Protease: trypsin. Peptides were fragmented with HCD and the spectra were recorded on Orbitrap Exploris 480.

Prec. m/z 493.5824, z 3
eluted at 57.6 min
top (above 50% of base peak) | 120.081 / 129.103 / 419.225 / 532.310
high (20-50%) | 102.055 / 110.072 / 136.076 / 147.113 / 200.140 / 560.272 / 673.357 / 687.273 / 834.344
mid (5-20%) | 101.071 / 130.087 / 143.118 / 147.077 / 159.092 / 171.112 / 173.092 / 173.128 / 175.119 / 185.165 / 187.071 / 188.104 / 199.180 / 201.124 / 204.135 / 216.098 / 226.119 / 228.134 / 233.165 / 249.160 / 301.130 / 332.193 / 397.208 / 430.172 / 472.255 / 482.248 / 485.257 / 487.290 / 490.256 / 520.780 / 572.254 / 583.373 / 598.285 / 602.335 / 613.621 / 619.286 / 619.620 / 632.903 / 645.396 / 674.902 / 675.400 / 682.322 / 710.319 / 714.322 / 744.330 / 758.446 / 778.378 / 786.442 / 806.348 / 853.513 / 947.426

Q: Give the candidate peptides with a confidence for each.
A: YHEAADFLISQGK (99%)

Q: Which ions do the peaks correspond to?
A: 101.071 (imm Q); 102.055 (imm E); 110.072 (imm H); 120.081 (imm F); 129.103 (y1-H2O+); 130.087 (y1-NH3+); 136.076 (imm Y); 147.113 (y1+); 173.128 (internal IS-CO); 187.071 (internal AD); 188.104 (internal SQ-CO); 201.124 (internal IS); 204.135 (y2+); 216.098 (internal SQ); 301.130 (b2+); 332.193 (y3+); 419.225 (y4+); 430.172 (b3+); 532.310 (y5+); 645.396 (y6+); 687.273 (b6+); 806.348 (a7+); 834.344 (b7+); 947.426 (b8+)

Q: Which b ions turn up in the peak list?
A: b2, b3, b6, b7 and b8.

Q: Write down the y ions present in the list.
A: y1, y2, y3, y4, y5 and y6.

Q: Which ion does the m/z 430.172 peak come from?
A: m/z 430.172 is labelled b3+, which refers to the first 3 residues (YHE), charge 1+.